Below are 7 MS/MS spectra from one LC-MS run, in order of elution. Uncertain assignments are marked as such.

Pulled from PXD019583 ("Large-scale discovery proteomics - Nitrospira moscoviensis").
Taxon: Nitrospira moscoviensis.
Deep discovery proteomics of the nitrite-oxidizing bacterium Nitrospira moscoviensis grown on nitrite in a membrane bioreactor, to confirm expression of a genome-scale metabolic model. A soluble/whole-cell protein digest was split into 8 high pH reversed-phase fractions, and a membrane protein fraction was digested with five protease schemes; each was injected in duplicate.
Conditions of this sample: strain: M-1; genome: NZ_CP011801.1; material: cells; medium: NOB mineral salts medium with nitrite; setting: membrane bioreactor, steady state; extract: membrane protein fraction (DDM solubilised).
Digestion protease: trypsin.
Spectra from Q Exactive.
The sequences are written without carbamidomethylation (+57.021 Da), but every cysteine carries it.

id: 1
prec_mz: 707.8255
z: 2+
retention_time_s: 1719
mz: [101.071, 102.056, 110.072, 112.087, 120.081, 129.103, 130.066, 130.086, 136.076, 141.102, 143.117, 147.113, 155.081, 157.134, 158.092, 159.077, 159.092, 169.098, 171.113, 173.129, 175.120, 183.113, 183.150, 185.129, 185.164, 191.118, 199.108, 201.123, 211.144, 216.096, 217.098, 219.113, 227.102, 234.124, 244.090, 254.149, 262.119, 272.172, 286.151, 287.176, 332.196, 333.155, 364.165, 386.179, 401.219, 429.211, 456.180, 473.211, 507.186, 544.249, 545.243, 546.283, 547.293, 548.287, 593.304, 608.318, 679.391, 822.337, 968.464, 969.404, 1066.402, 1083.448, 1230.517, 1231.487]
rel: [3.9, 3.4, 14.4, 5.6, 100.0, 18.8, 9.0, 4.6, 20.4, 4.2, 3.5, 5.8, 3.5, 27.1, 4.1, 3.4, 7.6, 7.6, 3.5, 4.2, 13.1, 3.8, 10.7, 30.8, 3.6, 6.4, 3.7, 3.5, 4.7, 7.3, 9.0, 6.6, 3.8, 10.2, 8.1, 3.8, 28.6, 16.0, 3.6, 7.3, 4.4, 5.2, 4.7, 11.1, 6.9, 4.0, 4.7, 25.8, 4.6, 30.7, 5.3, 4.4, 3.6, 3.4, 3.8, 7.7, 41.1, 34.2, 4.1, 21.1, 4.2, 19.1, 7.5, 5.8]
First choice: LAFNFDYASGD[-18.0106]GR
Confidence: 0.85
Molecular formula: C64H87N17O20
Annotation: imm(R-NH3) at 112.087, imm(F) at 120.081, imm(Y) at 136.076, a2 at 157.134, y1-NH3 at 158.092, internal-AS at 159.077, y1 at 175.120, b2 at 185.129, internal-AF-CO at 191.118, internal-ASG at 216.096, internal-AF at 219.113, internal-FN-CO at 234.124, internal-FN at 262.119, b3 at 332.196, internal-AFN at 333.155, y4 at 386.179, b4-NH3 at 429.211, y5-NH3 at 456.180, y5 at 473.211, y6 at 544.249, b5 at 593.304, y8 at 822.337, y9 at 969.404, y10 at 1083.448, y11 at 1230.517

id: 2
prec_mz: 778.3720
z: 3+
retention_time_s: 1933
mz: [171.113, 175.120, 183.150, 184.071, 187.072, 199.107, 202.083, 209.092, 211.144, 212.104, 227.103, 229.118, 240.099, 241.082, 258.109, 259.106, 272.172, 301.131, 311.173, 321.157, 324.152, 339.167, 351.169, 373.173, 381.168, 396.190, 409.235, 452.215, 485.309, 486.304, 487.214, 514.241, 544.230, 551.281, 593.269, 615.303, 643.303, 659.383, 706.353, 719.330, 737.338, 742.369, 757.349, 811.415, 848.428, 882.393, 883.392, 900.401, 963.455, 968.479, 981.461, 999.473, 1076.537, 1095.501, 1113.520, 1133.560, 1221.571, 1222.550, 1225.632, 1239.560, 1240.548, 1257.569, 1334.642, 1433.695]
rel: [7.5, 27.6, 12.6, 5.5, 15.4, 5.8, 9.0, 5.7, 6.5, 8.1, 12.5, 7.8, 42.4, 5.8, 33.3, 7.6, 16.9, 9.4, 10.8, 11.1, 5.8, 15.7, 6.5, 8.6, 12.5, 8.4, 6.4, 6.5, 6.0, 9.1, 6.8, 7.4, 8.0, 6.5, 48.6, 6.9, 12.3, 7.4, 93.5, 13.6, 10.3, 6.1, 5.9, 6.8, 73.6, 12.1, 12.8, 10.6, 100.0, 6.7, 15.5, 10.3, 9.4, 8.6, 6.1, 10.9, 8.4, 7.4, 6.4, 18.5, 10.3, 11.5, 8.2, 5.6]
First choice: EQVGWHYVNSGIDAALN[-17.0265]GTYR
Confidence: 0.70
Annotation: internal-GI at 171.113, y1 at 175.120, internal-NS-H2O at 184.071, internal-DA at 187.072, internal-NS at 202.083, internal-ID at 229.118, b2-H2O at 240.099, b2-NH3 at 241.082, b2 at 258.109, internal-NSG at 259.106, internal-HY at 301.131, y2-NH3 at 321.157, b3-H2O at 339.167, internal-SGID at 373.173, internal-GWH at 381.168, b4-H2O at 396.190, internal-HYVN at 514.241, internal-GWHY at 544.230, y5 at 593.269, y6 at 706.353, b6-H2O at 719.330, b6 at 737.338, y8 at 848.428, b7-H2O at 882.393, b7-H2O isotope at 883.392, b7 at 900.401, y9 at 963.455, b8-H2O at 981.461, b8 at 999.473, y10 at 1076.537, b9-H2O at 1095.501, b9 at 1113.520, y11 at 1133.560, b11-H2O at 1239.560, b11-NH3 at 1240.548, b11 at 1257.569, y13 at 1334.642, y14 at 1433.695

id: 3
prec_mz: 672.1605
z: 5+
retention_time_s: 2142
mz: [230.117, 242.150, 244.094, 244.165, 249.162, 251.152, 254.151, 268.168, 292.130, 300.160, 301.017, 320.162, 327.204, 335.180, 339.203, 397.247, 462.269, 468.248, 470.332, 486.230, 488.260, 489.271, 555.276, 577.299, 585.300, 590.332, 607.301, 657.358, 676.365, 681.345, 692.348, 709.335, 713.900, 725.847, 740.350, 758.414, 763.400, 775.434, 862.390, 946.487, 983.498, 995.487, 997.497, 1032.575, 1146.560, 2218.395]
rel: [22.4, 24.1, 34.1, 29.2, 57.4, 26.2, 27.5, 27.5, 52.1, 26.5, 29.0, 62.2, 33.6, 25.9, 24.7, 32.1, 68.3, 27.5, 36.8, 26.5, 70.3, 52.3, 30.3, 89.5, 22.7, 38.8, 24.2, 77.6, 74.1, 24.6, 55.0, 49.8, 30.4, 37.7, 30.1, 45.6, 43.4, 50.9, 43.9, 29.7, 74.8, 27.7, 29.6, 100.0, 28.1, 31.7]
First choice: RDVDVTFQHDAGHLAGLQIHIGSIVVDSTVR isolated at M+1
Confidence: 0.55
Annotation: internal-LAG at 242.150, internal-DAG at 244.094, y4 at 462.269, b4 at 486.230, y5 at 577.299, b5 at 585.300, y6 at 676.365, y7-NH3 at 758.414, y7 at 775.434, y10 at 1032.575

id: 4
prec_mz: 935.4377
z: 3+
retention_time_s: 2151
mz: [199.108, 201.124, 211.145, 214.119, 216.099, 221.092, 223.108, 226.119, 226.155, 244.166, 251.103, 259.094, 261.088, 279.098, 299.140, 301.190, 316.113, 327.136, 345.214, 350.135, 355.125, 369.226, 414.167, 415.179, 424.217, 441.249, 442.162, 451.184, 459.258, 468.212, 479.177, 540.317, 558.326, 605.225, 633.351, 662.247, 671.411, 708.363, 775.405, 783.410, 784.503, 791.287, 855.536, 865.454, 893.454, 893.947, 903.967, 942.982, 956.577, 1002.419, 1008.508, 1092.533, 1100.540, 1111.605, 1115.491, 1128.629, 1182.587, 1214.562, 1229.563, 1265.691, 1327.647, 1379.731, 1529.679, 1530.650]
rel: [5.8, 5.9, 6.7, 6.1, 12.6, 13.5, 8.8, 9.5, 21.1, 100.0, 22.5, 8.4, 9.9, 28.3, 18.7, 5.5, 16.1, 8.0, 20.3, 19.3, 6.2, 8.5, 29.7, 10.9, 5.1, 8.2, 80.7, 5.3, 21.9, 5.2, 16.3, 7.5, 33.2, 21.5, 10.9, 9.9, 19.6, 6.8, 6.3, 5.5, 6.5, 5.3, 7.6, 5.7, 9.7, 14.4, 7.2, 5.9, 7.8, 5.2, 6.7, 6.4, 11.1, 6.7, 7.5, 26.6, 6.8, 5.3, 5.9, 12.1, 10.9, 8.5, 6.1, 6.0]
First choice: [+27.9949]-SYYYGEEVGYWNHGDTALIVNTPK
Confidence: 0.90
Molecular formula: C129H178N30O41
Annotation: internal-TP at 199.108, internal-VN at 214.119, internal-NT at 216.099, internal-YG at 221.092, y2-H2O at 226.155, y2 at 244.166, a2 at 251.103, internal-EE at 259.094, b2-H2O at 261.088, b2 at 279.098, internal-YY-CO at 299.140, internal-GEE at 316.113, internal-YY at 327.136, y3 at 345.214, internal-YGE at 350.135, a3 at 414.167, y4-H2O at 441.249, b3 at 442.162, y4 at 459.258, internal-YGEE at 479.177, y5-H2O at 540.317, y5 at 558.326, b4 at 605.225, y12++ at 633.351, b5 at 662.247, y6 at 671.411, y14++ at 783.410, b6 at 791.287, y8 at 855.536, y16++ at 893.454, y16++ isotope at 893.947, y17++ at 942.982, y9 at 956.577, y20++ at 1100.540, y11-NH3 at 1111.605, y11 at 1128.629, y12 at 1265.691, y13 at 1379.731

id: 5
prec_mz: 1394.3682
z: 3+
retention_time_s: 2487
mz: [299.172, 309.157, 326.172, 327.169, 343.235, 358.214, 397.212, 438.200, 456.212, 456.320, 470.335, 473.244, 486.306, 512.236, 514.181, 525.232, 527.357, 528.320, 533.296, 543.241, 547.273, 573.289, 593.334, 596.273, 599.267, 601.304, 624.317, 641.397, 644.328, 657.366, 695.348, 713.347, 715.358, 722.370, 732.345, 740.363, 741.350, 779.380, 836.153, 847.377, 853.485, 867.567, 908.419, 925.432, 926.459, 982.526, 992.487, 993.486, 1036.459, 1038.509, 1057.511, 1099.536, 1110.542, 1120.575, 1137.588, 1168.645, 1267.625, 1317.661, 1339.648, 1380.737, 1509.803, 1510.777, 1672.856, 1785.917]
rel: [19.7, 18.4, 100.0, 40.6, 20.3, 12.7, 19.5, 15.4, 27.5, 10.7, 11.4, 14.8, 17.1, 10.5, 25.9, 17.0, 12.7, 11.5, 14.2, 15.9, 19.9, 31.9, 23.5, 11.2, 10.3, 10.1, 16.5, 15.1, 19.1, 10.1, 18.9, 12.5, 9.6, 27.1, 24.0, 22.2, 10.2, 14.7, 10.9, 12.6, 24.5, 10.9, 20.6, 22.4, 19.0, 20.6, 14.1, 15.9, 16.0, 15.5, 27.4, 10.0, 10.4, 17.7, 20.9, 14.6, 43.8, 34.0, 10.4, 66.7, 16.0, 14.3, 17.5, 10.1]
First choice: LFPIDPAVEFGMPQTESAVGGSYLYEPDEGDLLNALVPK isolated at M+2
Confidence: 0.90
Molecular formula: C191H288N42O61S
Annotation: internal-LNA at 299.172, internal-PQT-H2O at 309.157, internal-PID at 326.172, internal-PQT at 327.169, y3 at 343.235, b3 at 358.214, internal-IDPA at 397.212, internal-PQTE at 456.212, y4 at 456.320, internal-FPID at 473.244, internal-PDEGD at 514.181, y5 at 527.357, internal-PQTES at 543.241, internal-PIDPAV at 593.334, internal-PAVEFG at 601.304, y6 at 641.397, b8 at 853.485, y8 at 867.567, b9 at 982.526, y19-NH3++ at 1038.509, y11 at 1168.645, b12 at 1317.661, y13 at 1380.737, y14 at 1509.803, y15 at 1672.856, y16 at 1785.917

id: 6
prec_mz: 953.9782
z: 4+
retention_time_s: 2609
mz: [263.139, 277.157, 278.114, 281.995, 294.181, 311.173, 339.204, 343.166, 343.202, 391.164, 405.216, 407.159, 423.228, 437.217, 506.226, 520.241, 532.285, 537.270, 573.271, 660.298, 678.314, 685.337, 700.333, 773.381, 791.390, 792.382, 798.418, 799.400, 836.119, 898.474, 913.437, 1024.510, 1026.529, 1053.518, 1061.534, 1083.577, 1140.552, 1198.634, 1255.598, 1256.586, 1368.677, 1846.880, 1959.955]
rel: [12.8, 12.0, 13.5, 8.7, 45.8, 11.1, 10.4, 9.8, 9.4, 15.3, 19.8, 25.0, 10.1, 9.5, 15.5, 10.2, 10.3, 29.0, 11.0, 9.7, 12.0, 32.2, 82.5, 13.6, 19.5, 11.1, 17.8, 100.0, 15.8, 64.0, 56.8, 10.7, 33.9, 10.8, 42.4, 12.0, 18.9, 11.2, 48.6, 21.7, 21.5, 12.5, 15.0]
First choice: LSFEHALDIGGDLTDNFIKGTFDELYVVYNEFK isolated at M+3
Confidence: 0.85
Molecular formula: C177H257N39O55
Annotation: internal-YV at 263.139, y2-NH3 at 277.157, internal-YN at 278.114, y2 at 294.181, b6++ at 343.166, internal-NEF at 391.164, y3-H2O at 405.216, internal-YNE at 407.159, y3 at 423.228, internal-HALD at 437.217, internal-VYNE at 506.226, y4-NH3 at 520.241, y4 at 537.270, b6 at 685.337, y5 at 700.333, b7 at 798.418, y6 at 799.400, y7 at 898.474, b8 at 913.437, b9 at 1026.529, y8 at 1061.534, b11 at 1140.552, b12 at 1255.598, b13 at 1368.677

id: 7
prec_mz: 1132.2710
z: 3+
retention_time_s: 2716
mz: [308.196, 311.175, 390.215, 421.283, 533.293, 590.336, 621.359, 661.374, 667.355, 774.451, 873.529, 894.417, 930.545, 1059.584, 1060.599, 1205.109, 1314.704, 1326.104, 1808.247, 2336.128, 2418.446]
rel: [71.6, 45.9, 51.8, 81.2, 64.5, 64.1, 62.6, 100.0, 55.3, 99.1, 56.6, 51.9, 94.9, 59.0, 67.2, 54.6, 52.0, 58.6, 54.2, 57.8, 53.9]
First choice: EAIPPLLPLLEDENTMVQETVEGVLASLGWK isolated at M+3
Confidence: 0.85
Molecular formula: C153H247N35O49S
Annotation: internal-IPP at 308.196, y3 at 390.215, internal-IPPL at 421.283, y5 at 590.336, b6 at 621.359, y6 at 661.374, y7 at 774.451, y8 at 873.529, y9 at 930.545, y10 at 1059.584